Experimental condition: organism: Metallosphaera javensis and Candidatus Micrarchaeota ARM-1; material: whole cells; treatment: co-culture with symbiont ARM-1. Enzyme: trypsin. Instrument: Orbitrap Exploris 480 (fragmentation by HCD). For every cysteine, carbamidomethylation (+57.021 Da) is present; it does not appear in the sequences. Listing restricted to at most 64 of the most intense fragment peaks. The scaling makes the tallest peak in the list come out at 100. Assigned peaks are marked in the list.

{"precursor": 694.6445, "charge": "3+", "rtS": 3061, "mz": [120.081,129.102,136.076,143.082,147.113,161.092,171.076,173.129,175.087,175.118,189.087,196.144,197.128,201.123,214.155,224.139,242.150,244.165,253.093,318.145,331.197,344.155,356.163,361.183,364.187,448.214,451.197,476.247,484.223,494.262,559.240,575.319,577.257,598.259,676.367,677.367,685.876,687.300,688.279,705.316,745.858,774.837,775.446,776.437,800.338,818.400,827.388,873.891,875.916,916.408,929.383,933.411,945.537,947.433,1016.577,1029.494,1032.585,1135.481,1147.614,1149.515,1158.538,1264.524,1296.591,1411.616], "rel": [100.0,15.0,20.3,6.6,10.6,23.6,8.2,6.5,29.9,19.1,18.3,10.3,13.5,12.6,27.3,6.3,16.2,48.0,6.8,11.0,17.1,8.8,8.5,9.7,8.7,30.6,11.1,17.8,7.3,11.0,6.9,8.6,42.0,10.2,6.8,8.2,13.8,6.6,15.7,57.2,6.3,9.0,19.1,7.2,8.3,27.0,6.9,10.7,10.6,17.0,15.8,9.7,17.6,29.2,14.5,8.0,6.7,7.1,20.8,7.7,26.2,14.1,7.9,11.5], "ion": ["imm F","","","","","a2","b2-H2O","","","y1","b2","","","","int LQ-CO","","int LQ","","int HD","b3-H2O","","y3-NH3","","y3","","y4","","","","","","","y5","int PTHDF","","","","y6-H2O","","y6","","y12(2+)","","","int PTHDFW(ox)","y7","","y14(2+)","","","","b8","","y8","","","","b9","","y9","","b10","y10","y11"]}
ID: TSFPTHDFW(ox)ELQESGER, 0.90
PTMs: oxidation on W9; Precursor error: -0.5 ppm; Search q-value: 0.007; Observed mass: 2080.912 Da